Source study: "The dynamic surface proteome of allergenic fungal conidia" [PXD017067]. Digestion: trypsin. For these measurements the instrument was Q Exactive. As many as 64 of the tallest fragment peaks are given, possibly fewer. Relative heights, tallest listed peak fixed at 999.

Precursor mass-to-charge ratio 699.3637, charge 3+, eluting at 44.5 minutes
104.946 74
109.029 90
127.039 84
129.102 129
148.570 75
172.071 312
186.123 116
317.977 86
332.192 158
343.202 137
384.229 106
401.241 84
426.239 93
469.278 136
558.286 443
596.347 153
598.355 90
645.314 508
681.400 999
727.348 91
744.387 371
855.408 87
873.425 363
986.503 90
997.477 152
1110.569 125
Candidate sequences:
  GNVGKPWGSNIIEVSPENAK, probability 90%
Modifications: none; Molecular formula: C92H146N26O30; Mass error: -0.3 ppm; Explained intensity: 57%; Backbone bonds with an ion: 8 of 19; Measured neutral mass: 2095.069 Da
Marked peaks:
y1-H2O	129.102
b2	172.071
internal-GK	186.123
y3	332.192
y5	558.286
y6	645.314
y7-NH3	727.348
y7	744.387
y8-H2O	855.408
y8	873.425
y9	986.503
b10	997.477
b11	1110.569